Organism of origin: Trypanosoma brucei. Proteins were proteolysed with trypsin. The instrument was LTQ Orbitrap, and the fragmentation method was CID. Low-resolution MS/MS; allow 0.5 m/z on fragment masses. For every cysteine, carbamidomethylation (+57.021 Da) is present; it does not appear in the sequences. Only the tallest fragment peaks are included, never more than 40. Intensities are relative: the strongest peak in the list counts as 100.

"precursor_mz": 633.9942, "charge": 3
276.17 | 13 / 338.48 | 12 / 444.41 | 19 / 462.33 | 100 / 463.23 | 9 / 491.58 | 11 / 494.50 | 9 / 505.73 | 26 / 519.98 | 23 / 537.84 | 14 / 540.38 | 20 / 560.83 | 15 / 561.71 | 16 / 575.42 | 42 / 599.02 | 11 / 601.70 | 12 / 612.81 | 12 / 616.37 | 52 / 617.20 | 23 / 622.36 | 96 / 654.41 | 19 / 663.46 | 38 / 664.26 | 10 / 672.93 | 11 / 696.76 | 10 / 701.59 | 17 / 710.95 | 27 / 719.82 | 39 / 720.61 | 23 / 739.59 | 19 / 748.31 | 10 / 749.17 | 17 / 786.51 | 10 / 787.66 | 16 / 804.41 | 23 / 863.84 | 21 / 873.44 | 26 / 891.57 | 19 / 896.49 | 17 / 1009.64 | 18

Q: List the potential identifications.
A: SIHDALCVISQTIGETR
Est. probability: 99%

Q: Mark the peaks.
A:
276.17: y2
462.33: y4
463.23: y4 isotope
575.42: y5
612.81: b11++
654.41: b12-H2O++
663.46: b12++
710.95: b13-H2O++
719.82: b13++
739.59: b14-H2O++
786.51: y7-H2O
804.41: y7
863.84: b16++
891.57: y8
896.49: b8
1009.64: b9

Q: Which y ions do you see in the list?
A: y2, y4, y5, y7 and y8.

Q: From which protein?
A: CCT-beta (Tb11.42.0003, Q386W9), residues 388 to 404.